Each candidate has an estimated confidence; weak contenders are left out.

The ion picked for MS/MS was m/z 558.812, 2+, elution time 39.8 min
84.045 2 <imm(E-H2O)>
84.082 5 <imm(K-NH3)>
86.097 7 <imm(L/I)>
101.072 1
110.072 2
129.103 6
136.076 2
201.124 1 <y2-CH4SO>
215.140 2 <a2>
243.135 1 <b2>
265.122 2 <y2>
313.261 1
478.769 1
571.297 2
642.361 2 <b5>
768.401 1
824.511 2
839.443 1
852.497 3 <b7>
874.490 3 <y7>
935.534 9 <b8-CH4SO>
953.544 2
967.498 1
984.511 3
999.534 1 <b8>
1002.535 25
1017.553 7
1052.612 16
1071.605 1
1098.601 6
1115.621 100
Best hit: LEDRKPLM[Oxidation]V
Estimated probability: 90%
PTMs: oxidation on M8 | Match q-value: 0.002 | Source protein: Exportin-5 (XPO5, Q9HAV4) | Residues: 281-289 | Organism: Homo sapiens | Neutral mass: 1115.609 Da | Stretches of unproven order: L1-E2, D3-K5, P6-L7

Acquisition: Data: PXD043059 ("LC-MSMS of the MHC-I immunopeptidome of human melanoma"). Origin (species): Homo sapiens. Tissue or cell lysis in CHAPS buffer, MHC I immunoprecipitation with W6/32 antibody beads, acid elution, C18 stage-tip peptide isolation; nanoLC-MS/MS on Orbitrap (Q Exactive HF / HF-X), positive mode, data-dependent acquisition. Sample details: extract: MHC class I immunoprecipitated peptides. Digestion: none; peptides measured without protease treatment.